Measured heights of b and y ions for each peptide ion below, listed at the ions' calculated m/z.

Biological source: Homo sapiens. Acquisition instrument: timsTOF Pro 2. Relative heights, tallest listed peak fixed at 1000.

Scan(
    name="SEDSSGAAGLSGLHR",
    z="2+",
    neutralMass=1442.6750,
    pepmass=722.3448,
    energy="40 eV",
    mass_to_charge=[332.11, 419.14, 425.26, 482.28, 563.19, 569.32, 682.40, 705.27, 739.42, 762.29, 810.46, 875.37, 881.50, 938.52, 1025.55, 1112.58, 1227.61],
    intensity=[229, 494, 246, 221, 197, 172, 295, 287, 624, 145, 1000, 157, 359, 170, 184, 268, 167],
    ann=["b3", "b4", "y3", "y4", "b6", "y5", "y6", "b8", "y7", "b9", "y8", "b10", "y9", "y10", "y11", "y12", "y13"]
)

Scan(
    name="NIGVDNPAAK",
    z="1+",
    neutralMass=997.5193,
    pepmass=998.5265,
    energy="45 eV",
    mass_to_charge=[386.24, 500.28, 613.29, 714.38, 771.40, 852.42],
    intensity=[677, 394, 515, 1000, 470, 773],
    ann=["y4", "y5", "b6", "y7", "y8", "b9"]
)

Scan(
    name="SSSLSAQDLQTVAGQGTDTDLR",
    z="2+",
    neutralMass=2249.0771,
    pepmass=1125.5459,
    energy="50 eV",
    mass_to_charge=[288.20, 375.19, 504.28, 777.37, 889.43, 962.45, 1033.49, 1118.53, 1233.61, 1288.64],
    intensity=[796, 788, 708, 743, 381, 1000, 858, 655, 602, 442],
    ann=["y2", "b4", "y4", "y7", "b9", "y9", "y10", "b11", "y12", "b13"]
)

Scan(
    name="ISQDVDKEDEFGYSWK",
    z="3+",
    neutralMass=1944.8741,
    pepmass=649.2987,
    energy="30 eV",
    mass_to_charge=[420.22, 543.28, 580.26, 583.29, 640.31, 682.30, 702.31, 751.84, 787.38, 809.36, 873.39, 900.39, 915.44, 916.42, 916.90, 1031.45, 1160.49, 1363.60],
    intensity=[851, 404, 727, 590, 1000, 801, 863, 957, 62, 124, 416, 633, 385, 503, 627, 342, 503, 329],
    ann=["y3", "b5", "b10(2+)", "y4", "y5", "b12(2+)", "y11(2+)", "y12(2+)", "y6", "y13(2+)", "y14(2+)", "b15(2+)", "b8", "y7", "y15(2+)", "y8", "y9", "b12"]
)

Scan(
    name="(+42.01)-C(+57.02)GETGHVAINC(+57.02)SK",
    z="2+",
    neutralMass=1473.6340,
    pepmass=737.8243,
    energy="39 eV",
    mass_to_charge=[389.11, 394.18, 490.16, 508.22, 621.30, 684.24, 692.34, 783.31, 791.41, 854.35, 928.47, 967.43, 985.49, 1081.47, 1086.54],
    intensity=[294, 610, 441, 1000, 796, 938, 503, 571, 435, 418, 305, 373, 339, 429, 294],
    ann=["b3", "y3", "b4", "y4", "y5", "b6", "y6", "b7", "y7", "b8", "y8", "b9", "y9", "b10", "y10"]
)